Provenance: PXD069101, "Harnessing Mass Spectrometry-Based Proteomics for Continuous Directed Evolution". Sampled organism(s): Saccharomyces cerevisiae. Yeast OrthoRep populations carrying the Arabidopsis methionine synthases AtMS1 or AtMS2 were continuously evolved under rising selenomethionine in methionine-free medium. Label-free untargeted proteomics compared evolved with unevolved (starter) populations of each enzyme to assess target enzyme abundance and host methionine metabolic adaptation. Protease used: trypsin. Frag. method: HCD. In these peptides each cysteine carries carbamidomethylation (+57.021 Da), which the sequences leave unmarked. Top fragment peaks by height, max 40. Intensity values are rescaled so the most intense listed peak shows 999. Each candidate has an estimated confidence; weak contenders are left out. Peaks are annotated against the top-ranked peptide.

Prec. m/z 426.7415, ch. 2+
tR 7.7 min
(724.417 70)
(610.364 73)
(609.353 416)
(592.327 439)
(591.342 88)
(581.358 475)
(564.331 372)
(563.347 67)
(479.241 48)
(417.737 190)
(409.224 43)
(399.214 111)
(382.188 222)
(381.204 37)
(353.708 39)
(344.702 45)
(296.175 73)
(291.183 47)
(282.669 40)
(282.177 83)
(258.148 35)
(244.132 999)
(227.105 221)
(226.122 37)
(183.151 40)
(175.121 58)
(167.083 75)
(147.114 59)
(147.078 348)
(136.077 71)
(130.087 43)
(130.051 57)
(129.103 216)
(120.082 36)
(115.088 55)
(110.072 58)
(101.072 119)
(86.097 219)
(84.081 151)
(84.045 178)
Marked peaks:
| m/z | ion |
|---|---|
| 147.078 | y1+ |
| 244.132 | y2+ |
| 724.417 | y6+ |
| 399.214 | b3+ |
| 609.353 | b5+ |
| 353.708 | b6++ |
| 130.051 | y1-NH3+ |
| 226.122 | y2-H2O+ |
| 227.105 | y2-NH3+ |
| 381.204 | b3-H2O+ |
| 382.188 | b3-NH3+ |
| 479.241 | b4-NH3+ |
| 591.342 | b5-H2O+ |
| 592.327 | b5-NH3+ |
| 296.175 | b5-H2O++ |
| 344.702 | b6-H2O++ |
| 101.072 | a1+ |
| 581.358 | a5+ |
| 417.737 | precursor-H2O++ |
| 84.045 | Imm-Q-NH3 |
| 86.097 | Imm-L/I |
Best match: QNRPLPQ, firm, 99%
Modifications: none
Monoisotopic mass: 851.4613 Da
Mass error: +8.3 ppm
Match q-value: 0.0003
Observed mass: 851.468 Da
Order taken from the database: N2-R3, P4-L5